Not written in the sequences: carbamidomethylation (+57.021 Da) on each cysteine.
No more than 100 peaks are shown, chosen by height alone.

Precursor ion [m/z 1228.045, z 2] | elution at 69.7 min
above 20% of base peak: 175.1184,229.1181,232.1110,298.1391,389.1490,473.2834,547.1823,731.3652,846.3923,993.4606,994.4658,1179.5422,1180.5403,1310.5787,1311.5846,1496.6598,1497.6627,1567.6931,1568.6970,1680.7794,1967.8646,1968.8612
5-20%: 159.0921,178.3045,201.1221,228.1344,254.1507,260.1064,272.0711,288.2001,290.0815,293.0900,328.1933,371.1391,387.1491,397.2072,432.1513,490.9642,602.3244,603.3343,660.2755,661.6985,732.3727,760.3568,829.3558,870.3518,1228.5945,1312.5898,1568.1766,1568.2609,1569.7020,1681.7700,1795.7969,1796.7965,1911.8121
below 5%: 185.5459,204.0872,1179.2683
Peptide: VECVGDDIAWMWFDEEGQLR, probability 0.99
Mods: only the fixed ones
Explained intensity: 85%
Bond coverage: 16 of 19
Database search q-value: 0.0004
Measured neutral mass: 2454.075 Da
Ion assignments: 159.0921 -> imm W, 175.1184 -> y1, 201.1221 -> a2, 229.1181 -> b2, 232.1110 -> internal CV-28, 260.1064 -> internal CV, 272.0711 -> internal EC-18, 288.2001 -> y2, 290.0815 -> internal EC, 371.1391 -> b3-18, 387.1491 -> internal VGDD, 389.1490 -> b3, 432.1513 -> internal CVGD, 473.2834 -> y4, 602.3244 -> y5, 731.3652 -> y6, 732.3727 -> y6 13C, 846.3923 -> y7, 993.4606 -> y8, 994.4658 -> y8 13C, 1179.5422 -> y9, 1180.5403 -> y9 13C, 1310.5787 -> y10, 1311.5846 -> y10 13C, 1312.5898 -> y10 13C2, 1496.6598 -> y11, 1497.6627 -> y11 13C, 1567.6931 -> y12, 1568.6970 -> y12 13C, 1569.7020 -> y12 13C2, 1680.7794 -> y13, 1681.7700 -> y13 13C, 1795.7969 -> y14, 1796.7965 -> y14 13C, 1967.8646 -> y16, 1968.8612 -> y16 13C

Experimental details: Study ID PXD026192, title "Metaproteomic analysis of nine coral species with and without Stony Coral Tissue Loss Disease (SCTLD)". Experimental condition: organism: Meandrina meandrites; material: coral nubbin (tissue with skeleton). The proteins had been digested by trypsin. Recorded on Orbitrap Fusion Lumos.